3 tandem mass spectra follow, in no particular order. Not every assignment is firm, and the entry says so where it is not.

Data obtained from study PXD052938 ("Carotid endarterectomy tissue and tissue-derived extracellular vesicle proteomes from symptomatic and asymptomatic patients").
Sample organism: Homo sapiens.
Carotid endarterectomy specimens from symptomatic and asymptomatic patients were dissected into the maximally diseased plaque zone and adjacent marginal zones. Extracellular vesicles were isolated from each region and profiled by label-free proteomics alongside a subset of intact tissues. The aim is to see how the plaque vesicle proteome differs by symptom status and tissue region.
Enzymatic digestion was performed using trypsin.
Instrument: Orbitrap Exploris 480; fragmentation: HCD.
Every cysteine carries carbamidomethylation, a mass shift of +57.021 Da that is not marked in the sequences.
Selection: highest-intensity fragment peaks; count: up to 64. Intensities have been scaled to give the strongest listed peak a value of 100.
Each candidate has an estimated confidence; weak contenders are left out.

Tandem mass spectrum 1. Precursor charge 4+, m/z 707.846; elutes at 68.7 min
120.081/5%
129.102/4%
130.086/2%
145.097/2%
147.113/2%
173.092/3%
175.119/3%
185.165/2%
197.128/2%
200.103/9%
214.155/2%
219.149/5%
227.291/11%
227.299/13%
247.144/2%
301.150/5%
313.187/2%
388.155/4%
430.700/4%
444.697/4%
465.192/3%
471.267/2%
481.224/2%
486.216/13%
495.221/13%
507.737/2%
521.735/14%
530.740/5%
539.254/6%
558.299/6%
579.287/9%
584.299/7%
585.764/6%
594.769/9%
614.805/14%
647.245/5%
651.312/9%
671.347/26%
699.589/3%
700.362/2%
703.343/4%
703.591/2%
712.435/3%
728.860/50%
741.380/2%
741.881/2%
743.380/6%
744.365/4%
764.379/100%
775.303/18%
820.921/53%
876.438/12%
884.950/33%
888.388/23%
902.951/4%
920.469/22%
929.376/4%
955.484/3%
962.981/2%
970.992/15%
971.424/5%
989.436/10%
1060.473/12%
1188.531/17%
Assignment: CDRVDQ(deam)LTAQLADLAARGEGESPQAR
How sure: 0.30
Close rivals: another sequence or form (0.70)
Assignments:
y1 175.119
y4 471.267
y5 558.299
y7 744.365
y11++ 579.287
y12++ 614.805
y13++ 671.347
y14++ 728.860
y15++ 764.379
y16++ 820.921
y17++ 884.950
y18++ 920.469
y19++ 970.992
b6 775.303
b6++ 388.155
b7 888.388
b7++ 444.697
b8 989.436
b8++ 495.221
b9 1060.473
b9++ 530.740
b10 1188.531
b10++ 594.769
b11++ 651.312
y17-NH3++ 876.438
b8-H2O 971.424
b8-H2O++ 486.216
b9-H2O++ 521.735
b10-H2O++ 585.764
precursor-H2O++++ 703.343
precursor-NH3++++ 703.591
TA-CO internal 145.097
TA internal 173.092
AQ internal 200.103
TAQ internal 301.150
AQL internal 313.187

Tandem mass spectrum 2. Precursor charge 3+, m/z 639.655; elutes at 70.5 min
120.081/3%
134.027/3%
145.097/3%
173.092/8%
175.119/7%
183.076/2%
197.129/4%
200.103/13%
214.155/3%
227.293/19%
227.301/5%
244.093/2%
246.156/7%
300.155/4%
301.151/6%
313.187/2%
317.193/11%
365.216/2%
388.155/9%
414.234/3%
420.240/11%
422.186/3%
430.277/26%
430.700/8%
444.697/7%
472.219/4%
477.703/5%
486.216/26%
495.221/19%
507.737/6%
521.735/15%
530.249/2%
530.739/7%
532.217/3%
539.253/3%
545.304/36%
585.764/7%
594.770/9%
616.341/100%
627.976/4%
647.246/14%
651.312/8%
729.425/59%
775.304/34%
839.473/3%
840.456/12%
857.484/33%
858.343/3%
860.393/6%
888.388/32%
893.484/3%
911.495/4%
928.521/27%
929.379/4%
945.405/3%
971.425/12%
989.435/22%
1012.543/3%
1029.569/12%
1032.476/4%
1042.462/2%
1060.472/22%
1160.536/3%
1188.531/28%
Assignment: no peptide assigned

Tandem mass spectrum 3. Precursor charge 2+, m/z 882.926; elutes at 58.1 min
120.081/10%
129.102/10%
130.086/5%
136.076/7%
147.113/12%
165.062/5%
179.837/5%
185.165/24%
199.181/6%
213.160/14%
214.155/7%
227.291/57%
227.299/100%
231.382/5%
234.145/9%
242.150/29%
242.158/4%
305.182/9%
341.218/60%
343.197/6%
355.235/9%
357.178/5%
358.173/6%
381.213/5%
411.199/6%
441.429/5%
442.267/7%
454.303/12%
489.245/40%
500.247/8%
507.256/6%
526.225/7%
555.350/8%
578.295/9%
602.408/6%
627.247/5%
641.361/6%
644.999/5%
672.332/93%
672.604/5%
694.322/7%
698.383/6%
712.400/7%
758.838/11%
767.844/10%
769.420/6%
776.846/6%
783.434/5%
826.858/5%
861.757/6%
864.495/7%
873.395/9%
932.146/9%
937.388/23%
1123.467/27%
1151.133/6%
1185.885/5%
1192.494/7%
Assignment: VLQLTSWDEDAW(ox)ASK
How sure: 0.90
Close rivals: -
Formula: C79H117N19O27
Monoisotopic mass: 1763.8366 Da
Assignments:
y1 147.113
y2 234.145
y3 305.182
y4 507.256
y5 578.295
y8 937.388
y9 1123.467
y13++ 776.846
b2 213.160
b3 341.218
b4 454.303
b5 555.350
y1-H2O 129.102
y1-NH3 130.086
y4-H2O 489.245
y10-H2O 1192.494
y13-H2O++ 767.844
a2 185.165
QLT internal 343.197
LQL internal 355.235